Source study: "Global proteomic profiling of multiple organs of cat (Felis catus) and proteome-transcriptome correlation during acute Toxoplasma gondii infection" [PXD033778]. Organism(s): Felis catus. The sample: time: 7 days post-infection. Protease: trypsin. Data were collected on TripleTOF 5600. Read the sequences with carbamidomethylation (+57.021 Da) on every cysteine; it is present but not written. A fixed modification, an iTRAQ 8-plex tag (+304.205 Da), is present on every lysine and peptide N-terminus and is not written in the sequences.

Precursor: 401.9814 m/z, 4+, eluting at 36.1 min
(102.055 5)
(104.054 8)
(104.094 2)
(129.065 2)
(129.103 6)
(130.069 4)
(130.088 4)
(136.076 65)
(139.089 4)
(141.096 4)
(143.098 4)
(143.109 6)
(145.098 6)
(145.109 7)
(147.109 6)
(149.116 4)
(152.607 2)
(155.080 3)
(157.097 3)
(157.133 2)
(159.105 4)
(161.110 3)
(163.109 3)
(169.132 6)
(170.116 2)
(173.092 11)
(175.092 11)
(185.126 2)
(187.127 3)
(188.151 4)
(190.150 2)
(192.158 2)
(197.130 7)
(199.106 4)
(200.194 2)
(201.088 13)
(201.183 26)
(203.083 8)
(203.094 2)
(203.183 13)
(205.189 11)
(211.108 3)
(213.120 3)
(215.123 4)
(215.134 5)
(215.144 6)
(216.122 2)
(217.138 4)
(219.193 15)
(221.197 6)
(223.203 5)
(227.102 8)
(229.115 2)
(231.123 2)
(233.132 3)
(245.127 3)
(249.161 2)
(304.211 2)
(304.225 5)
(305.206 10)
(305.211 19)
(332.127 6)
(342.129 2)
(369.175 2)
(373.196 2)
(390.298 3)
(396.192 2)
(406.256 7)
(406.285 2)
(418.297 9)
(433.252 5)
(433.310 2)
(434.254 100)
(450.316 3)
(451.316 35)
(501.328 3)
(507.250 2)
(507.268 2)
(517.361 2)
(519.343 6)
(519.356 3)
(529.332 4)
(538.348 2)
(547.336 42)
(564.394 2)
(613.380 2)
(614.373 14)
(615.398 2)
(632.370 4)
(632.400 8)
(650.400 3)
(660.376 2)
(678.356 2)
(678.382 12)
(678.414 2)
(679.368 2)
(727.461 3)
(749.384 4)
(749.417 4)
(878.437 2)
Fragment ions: 451.316 [y1], 614.373 [y2], 727.461 [y3], 434.254 [b1], 547.336 [b2], 678.382 [b3], 749.417 [b4], 529.332 [b2-H2O], 660.376 [b3-H2O], 406.256 [a1], 519.343 [a2], 173.092 [internal-AE-CO], 201.088 [internal-AE], 203.083 [internal-MA], 332.127 [internal-MAE], 102.055 [imm. E], 104.054 [imm. M], 136.076 [imm. Y], 305.211 [tag ion]
Top hit: EIMAEIYK, very high, 98%
Modified residues: only the fixed ones; Molecular formula: C59[13C]14H121N15[15N]2O20S; Mass error: -8.7 ppm; Intensity explained: 51%; Cleavages seen: 7 of 7; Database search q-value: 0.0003; Protein match: Cathepsin B (CTSB, A0ABI7WT34); Position in protein: 238-245; Protein's organism: Felis catus; Order not fixed by the main ion series: none